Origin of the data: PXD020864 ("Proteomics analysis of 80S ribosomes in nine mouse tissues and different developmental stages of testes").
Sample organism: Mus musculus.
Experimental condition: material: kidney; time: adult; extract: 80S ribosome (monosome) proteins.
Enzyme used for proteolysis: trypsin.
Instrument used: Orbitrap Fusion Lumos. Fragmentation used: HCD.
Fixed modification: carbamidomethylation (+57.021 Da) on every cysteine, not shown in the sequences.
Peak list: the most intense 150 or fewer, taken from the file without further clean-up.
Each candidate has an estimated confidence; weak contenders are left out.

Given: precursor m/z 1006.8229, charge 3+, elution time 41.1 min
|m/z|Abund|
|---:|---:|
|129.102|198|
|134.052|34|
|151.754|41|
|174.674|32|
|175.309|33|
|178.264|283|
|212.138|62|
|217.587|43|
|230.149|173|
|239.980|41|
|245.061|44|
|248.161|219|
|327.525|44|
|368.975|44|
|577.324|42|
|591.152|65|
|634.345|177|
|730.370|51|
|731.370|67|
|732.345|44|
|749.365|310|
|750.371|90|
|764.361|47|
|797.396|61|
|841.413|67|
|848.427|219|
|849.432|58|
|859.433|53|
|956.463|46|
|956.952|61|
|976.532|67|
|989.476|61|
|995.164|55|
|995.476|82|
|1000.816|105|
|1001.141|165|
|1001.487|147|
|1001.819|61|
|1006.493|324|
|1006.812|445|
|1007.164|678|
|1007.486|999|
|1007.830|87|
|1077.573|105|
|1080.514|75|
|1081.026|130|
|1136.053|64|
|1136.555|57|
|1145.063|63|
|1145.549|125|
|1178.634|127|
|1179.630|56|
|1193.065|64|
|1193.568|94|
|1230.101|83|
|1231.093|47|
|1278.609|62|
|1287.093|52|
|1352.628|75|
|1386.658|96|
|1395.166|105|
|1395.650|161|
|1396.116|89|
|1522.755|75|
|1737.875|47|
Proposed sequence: TKSENGLEFTSSGSANTETTKVN[Deamidated]GSLETK (confidence 0.90)
Mods: deamidation on N23
Molecular formula: C124H204N34O53
Precursor error: +5.2 ppm
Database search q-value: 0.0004
Protein's organism: Mus musculus
Neutral mass: 3017.447 Da
Marked peaks: 129.102 [y1-H2O] | 212.138 [b2-H2O] | 230.149 [b2] | 248.161 [y2] | 577.324 [y5] | 634.345 [y6] | 730.370 [b7] | 731.370 [y7-H2O] | 732.345 [y7-NH3] | 749.365 [y7] | 750.371 [y7 isotope] | 797.396 [y15++] | 841.413 [b8-H2O] | 848.427 [y8] | 849.432 [y8 isotope] | 859.433 [b8] | 956.463 [y19++] | 976.532 [y9] | 989.476 [b9-NH3] | 1000.816 [parent-H2O+++] | 1077.573 [y10] | 1080.514 [y21++] | 1136.053 [y22-H2O++] | 1136.555 [y22-H2O++ isotope] | 1145.063 [y22++] | 1178.634 [y11] | 1179.630 [y11 isotope] | 1193.065 [b23++] | 1193.568 [b23++ isotope] | 1230.101 [y24++] | 1278.609 [y25-NH3++] | 1287.093 [y25++] | 1386.658 [y27-NH3++] | 1395.166 [y27++] | 1522.755 [y14] | 1737.875 [y17]